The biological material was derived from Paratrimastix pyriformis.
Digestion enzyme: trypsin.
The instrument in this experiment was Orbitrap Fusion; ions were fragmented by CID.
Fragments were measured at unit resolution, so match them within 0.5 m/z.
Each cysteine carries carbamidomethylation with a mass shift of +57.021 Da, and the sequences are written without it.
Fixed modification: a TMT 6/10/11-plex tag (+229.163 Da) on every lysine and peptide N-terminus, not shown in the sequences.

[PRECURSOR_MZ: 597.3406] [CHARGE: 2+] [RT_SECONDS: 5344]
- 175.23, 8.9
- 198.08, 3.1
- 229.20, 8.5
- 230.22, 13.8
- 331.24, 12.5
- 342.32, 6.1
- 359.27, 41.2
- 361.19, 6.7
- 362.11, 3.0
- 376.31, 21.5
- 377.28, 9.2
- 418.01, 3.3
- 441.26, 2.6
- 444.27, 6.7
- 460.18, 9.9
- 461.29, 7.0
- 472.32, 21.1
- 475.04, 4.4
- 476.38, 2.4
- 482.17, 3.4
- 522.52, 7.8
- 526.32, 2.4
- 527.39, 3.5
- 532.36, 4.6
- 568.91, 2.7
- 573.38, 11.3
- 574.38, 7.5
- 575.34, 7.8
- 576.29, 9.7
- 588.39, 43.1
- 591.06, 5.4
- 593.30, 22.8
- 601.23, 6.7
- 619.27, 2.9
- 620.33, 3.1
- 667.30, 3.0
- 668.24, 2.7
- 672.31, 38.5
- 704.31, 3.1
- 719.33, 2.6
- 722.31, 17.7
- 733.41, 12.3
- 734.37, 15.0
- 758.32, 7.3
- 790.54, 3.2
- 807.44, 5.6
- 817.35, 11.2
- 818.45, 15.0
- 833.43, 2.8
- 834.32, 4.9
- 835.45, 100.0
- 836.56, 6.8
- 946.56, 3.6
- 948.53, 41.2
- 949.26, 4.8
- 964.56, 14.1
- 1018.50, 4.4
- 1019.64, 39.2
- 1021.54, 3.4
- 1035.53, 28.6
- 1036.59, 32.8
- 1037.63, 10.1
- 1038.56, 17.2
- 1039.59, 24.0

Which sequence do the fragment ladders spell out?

The 2+ precursor ion, m/z 597.3406, has neutral mass 1192.667 Da.

The y ions, taken from the C-terminus, build up from water plus a proton (19.018):
y1 175.23: +156.21 = R
y3 359.27: +184.04 = a gap, perhaps A + L/I, or P + S
y5 593.30: +234.03 = a gap, perhaps A + Y, or F + S, or H + P, or M(+15.99) + S
y6 722.31: +129.01 = E
y7 835.45: +113.14 = L/I
End of the y ladder to MH+: 358.22 = E with the terminal +229.16

b ions, from the N-terminus, starting at a proton (1.007):
b2 472.32: +471.31 = a gap, perhaps E + L/I, or N + Q, after taking off the terminal +229.16
b3 601.23: +128.91 = E
b4 672.31: +71.08 = A
b6 948.53: +276.22 = a gap, perhaps E + F, or E + M(+15.99), or L/I + Y
b7 1019.64: +71.11 = A
The whole peptide (MH+ - H2O) lies 156.02 above the last b ion, matching R

Across the two ladders, b 672.31 to the complement of y 359.27: 163.10 = Y
Across the two ladders, b 948.53 to the complement of y 359.27: 113.12 = L/I

Match = EIEAYLAR, mass (calc.) = 1192.665 Da. Note that the steps do not separate L from I.

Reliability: 0.99
Peak annotations: 175.23 is y1; 229.20 is y2-NH3; 331.24 is a1; 359.27 is y3; 444.27 is a2; 472.32 is b2; 573.38 is a3; 575.34 is y5-H2O; 576.29 is y5-NH3; 588.39 is prec-H2O^2; 593.30 is y5; 601.23 is b3; 672.31 is b4; 704.31 is y6-H2O; 722.31 is y6; 807.44 is a5; 817.35 is b5-H2O; 818.45 is y7-NH3; 835.45 is y7; 836.56 is y7 M+1; 948.53 is b6; 1019.64 is b7